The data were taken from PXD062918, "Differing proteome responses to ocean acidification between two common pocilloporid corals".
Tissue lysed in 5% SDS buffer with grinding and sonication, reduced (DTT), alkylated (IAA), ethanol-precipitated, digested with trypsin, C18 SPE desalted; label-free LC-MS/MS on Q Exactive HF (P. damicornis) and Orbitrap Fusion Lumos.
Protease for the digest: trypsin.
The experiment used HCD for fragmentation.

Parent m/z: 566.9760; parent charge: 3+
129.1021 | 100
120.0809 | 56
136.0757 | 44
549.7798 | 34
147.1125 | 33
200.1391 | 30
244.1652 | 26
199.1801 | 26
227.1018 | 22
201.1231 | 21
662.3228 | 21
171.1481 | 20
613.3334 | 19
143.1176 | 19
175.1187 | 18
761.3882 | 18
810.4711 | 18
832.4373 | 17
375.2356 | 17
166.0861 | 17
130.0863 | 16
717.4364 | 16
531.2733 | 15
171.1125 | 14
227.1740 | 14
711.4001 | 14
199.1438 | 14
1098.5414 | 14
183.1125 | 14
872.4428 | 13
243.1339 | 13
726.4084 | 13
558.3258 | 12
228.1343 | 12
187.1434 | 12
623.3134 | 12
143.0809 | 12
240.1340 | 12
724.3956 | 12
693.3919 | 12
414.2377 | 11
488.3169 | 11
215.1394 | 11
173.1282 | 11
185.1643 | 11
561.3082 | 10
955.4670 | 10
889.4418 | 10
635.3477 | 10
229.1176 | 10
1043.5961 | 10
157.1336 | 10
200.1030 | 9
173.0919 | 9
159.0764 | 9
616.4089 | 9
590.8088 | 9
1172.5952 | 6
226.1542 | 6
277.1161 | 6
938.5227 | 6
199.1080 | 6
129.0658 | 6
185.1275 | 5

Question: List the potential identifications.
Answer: IGDKLPSVQVMEGTPK
How sure: 0.99

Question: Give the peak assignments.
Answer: 129.1021 -> y(1)-H2O, 147.1125 -> y(1), 244.1652 -> y(2), 662.3228 -> y(6), 143.1176 -> a(2), 761.3882 -> y(7), 810.4711 -> b(8), 130.0863 -> y(1)-NH3, 531.2733 -> y(5), 171.1125 -> b(2), 711.4001 -> b(7), 693.3919 -> b(7)-H2O, 414.2377 -> b(4), 889.4418 -> y(8), 1172.5952 -> y(11), 226.1542 -> y(2)-H2O, 938.5227 -> b(9), 199.1080 -> b(4)-NH3^2+

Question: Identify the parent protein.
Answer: Peroxiredoxin-5 (PRDX5, A0A2B4RF66), residues 5 to 20.

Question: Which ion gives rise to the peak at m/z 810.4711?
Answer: That peak, m/z 810.4711, is b(8): the first 8 residues (IGDKLPSV), charge 1+.

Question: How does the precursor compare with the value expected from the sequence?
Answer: The m/z calculates to 566.9747, so the error is +2.3 ppm.

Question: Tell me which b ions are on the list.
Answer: b2, b4, b7, b8 and b9.